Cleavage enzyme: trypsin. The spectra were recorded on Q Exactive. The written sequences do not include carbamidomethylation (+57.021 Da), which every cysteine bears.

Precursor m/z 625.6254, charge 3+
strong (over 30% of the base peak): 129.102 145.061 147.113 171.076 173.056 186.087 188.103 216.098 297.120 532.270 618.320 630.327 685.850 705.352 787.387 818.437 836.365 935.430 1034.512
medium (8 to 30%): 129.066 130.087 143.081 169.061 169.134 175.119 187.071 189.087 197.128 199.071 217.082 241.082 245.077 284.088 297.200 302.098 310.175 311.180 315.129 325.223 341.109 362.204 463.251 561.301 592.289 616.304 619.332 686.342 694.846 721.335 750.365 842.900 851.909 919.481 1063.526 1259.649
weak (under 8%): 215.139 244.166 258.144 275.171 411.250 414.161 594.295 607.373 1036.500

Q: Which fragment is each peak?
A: 147.11 [y1]; 275.17 [y2]; 362.20 [y3]; 463.25 [y4]; 592.29 [y5]; 721.34 [y6]; 836.37 [y7]; 935.43 [y8]; 1063.53 [y9]; 532.27 [y9++]; 1259.65 [y11]; 630.33 [y11++]; 694.85 [y12++]; 787.39 [y14++]; 851.91 [y15++]; 173.06 [b2]; 302.10 [b3]; 129.10 [y1-H2O]; 130.09 [y1-NH3]; 258.14 [y2-NH3]; 750.37 [y13-NH3++]; 842.90 [y15-H2O++]; 284.09 [b3-H2O]; 341.11 [b4-H2O]; 145.06 [a2]; 297.12 [int. EGQ-H2O]; 315.13 [int. EGQ]; 325.22 [int. PVK]

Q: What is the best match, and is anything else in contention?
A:
  GDEGQEPVKVDEETSQK | 99%

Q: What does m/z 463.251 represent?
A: m/z 463.251 is labelled y4, which refers to the last 4 residues (TSQK), charge 1+.

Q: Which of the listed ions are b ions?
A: b2 and b3.

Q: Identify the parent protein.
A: Uncharacterized protein (MXAN_4833, Q1D2X9), residues 115 to 131.